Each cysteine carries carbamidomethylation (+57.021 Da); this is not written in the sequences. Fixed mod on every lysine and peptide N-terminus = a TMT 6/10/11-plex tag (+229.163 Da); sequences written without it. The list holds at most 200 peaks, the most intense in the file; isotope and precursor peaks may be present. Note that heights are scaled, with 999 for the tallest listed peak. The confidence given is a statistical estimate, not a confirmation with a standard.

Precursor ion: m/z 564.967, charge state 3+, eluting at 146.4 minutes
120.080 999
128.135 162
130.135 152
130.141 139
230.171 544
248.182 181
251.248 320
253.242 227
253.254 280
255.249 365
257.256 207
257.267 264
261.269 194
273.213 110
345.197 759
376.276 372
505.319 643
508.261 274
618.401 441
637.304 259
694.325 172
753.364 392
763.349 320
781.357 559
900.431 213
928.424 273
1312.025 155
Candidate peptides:
1. N[+0.9840]YEGSFFLEK (confidence 0.99)
Formula: C74[13C]8H119N13[15N]2O23
Precursor neutral mass: 1691.879 Da
Order taken from the database: none
Annotation: 120.080 -> imm F; 128.135 -> reporter; 130.135 -> reporter; 130.141 -> reporter; 230.171 -> whole tag; 345.197 -> b1; 376.276 -> y1; 505.319 -> y2; 508.261 -> b2; 618.401 -> y3; 637.304 -> b3; 694.325 -> b4; 753.364 -> a5; 763.349 -> b5-18; 781.357 -> b5; 900.431 -> a6; 928.424 -> b6

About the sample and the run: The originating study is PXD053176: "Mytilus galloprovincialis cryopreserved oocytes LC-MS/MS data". Source organism: Mytilus galloprovincialis. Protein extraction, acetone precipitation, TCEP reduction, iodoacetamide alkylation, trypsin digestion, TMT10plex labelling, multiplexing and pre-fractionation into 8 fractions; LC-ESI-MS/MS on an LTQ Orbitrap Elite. Experimental condition: material: oocytes; multiplexed conditions: seawater control, DMSO 1.5 M, ethylene glycol 1.5 M, each cryoprotectant with flash freezing or monitored slow freezing; fraction: 4. Digestion was done with trypsin. Instrument used: LTQ Orbitrap Elite.